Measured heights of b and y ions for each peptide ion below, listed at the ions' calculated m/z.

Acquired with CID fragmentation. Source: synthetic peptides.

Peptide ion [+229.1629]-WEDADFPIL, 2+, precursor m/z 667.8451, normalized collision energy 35
• 342.239=413 [y3]
• 489.307=130 [y4]
• 545.292=825 [b2]
• 604.334=87 [y5]
• 660.319=43 [b3]
• 846.383=87 [b5]
• 993.452=999 [b6]
• 1090.504=43 [b7]
• 1203.588=22 [b8]

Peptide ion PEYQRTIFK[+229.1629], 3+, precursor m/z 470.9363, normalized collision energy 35
• 227.103=50 [b2]
• 262.176=20 [y2(2+)]
• 337.666=10 [b5(2+)]
• 376.276=50 [y1]
• 388.190=50 [b6(2+)]
• 444.732=999 [b7(2+)]
• 447.292=30 [y5(2+)]
• 511.321=50 [y6(2+)]
• 518.225=10 [b4]
• 523.344=160 [y2]
• 592.853=509 [y7(2+)]
• 657.374=200 [y8(2+)]

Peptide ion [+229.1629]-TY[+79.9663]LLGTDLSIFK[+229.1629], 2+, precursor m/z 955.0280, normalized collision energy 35
• 331.218=50 [b1]
• 376.276=400 [y1]
• 476.289=10 [y6(2+)]
• 523.344=480 [y2]
• 574.248=80 [b2]
• 636.428=190 [y3]
• 668.408=30 [y10(2+)]
• 687.332=240 [b3]
• 723.460=270 [y4]
• 800.416=440 [b4]
• 836.544=999 [y5]
• 857.437=150 [b5]
• 958.485=10 [b6]
• 1052.619=120 [y7]
• 1073.512=809 [b7]
• 1109.640=579 [y8]
• 1186.596=190 [b8]
• 1222.724=250 [y9]
• 1273.628=30 [b9]
• 1335.808=90 [y10]
• 1386.712=20 [b10]
• 1533.780=170 [b11]
• 1578.838=40 [y11]

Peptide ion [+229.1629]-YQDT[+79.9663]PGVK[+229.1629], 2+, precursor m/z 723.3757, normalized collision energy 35
• 376.276=100 [y1]
• 393.234=130 [b1]
• 475.344=30 [y2]
• 521.292=160 [b2]
• 527.263=10 [y7(2+)]
• 532.366=30 [y3]
• 629.418=999 [y4]
• 636.319=330 [b3]
• 810.432=50 [y5]
• 817.333=50 [b4]
• 925.459=10 [y6]
• 971.407=10 [b6]
• 1070.476=60 [b7]

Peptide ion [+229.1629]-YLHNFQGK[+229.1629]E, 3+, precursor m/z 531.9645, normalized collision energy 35
• 322.192=323 [b3(2+)]
• 345.703=59 [y4(2+)]
• 379.213=999 [b4(2+)]
• 393.234=59 [b1]
• 419.237=88 [y5(2+)]
• 452.748=617 [b5(2+)]
• 476.258=147 [y6(2+)]
• 505.318=176 [y2]
• 506.318=294 [b2]
• 516.777=529 [b6(2+)]
• 544.788=59 [y7(2+)]
• 545.288=118 [b7(2+)]
• 562.340=881 [y3]
• 643.377=382 [b3]
• 690.398=558 [y4]
• 757.419=88 [b4]
• 837.467=206 [y5]
• 904.488=59 [b5]
• 951.510=29 [y6]

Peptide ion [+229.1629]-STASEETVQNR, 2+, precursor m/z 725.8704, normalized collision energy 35
• 289.162=150 [y2]
• 317.202=270 [b1]
• 417.220=160 [y3]
• 418.250=300 [b2]
• 481.731=10 [y8(2+)]
• 489.287=320 [b3]
• 516.289=140 [y4]
• 576.319=280 [b4]
• 617.337=909 [y5]
• 705.362=789 [b5]
• 746.379=609 [y6]
• 834.404=999 [b6]
• 875.422=220 [y7]
• 935.452=629 [b7]
• 962.454=619 [y8]
• 1033.491=470 [y9]
• 1034.520=589 [b8]
• 1134.539=629 [y10]
• 1162.579=360 [b9]
• 1276.622=380 [b10]

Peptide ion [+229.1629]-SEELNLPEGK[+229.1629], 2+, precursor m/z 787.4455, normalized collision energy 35
• 317.202=30 [b1]
• 376.276=40 [y1]
• 433.297=270 [y2]
• 446.245=110 [b2]
• 562.340=30 [y3]
• 575.287=240 [b3]
• 659.393=999 [y4]
• 688.371=160 [b4]
• 772.477=180 [y5]
• 802.414=460 [b5]
• 886.520=190 [y6]
• 915.498=709 [b6]
• 999.604=180 [y7]
• 1012.551=20 [b7]
• 1128.646=110 [y8]
• 1141.594=180 [b8]
• 1198.615=30 [b9]
• 1257.689=40 [y9]